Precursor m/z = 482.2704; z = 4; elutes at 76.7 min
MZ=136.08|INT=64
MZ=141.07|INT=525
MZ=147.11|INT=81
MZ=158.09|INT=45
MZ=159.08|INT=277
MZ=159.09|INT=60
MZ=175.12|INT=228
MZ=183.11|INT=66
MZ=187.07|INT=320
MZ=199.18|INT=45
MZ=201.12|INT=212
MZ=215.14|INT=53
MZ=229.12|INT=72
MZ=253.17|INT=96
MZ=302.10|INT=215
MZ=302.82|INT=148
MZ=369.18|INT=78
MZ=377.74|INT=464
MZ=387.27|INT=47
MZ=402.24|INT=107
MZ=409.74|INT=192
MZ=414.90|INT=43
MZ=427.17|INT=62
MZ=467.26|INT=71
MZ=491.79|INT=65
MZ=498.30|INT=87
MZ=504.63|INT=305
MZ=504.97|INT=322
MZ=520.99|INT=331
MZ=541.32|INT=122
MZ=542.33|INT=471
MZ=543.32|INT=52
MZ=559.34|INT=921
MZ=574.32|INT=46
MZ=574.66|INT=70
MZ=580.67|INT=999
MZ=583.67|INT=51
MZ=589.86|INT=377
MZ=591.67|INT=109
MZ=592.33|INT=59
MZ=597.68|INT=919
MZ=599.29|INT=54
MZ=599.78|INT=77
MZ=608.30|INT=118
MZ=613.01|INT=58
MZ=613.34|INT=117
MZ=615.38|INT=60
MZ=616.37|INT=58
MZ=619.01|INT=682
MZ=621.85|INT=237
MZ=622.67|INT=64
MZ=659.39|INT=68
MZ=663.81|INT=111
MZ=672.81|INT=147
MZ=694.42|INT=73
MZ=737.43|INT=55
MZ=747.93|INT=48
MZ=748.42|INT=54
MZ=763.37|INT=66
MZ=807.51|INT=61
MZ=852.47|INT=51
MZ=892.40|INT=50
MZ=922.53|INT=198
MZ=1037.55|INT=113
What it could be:
1) ADDLLRPVLDM(+15.99)LRGVAR [99%]
Elemental formula: C82H144N26O25S
Theoretical neutral mass: 1925.0517 Da
Precursor mass error: +0.4 ppm
Intensity explained: 49%
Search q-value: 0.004
Protein match: A-kinase anchoring protein 17A (Akap17a, A0AAA9WW07)
Protein positions: 526-542
Taxon: Mus musculus
Observed mass: 1925.052 Da
Order not shown by the fragments: L5-R6, P7-D10, M11-R13, G14-A16
Identified fragments: 158.09 -> y1-NH3, 159.08 -> a2, 175.12 -> y1, 187.07 -> b2, 302.10 -> b3, 377.74 -> y7-CH4SO(2+), 402.24 -> y4, 409.74 -> y7(2+), 414.90 -> y11(3+), 498.30 -> int. DLLR, 504.63 -> y13(3+), 504.97 -> y13(3+)+i, 541.32 -> y5-NH3, 542.33 -> y14(3+), 580.67 -> y15(3+), 589.86 -> y11-CH4SO(2+), 613.34 -> y11-NH3(2+), 619.01 -> y16(3+), 621.85 -> y11(2+), 747.93 -> y13-NH3(2+)

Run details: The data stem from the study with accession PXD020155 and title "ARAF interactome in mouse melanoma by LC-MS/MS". Sample species: Mus musculus. Proteolysis: trypsin. The peptide ions were fragmented by HCD; the mass spectrometer was Q Exactive HF-X.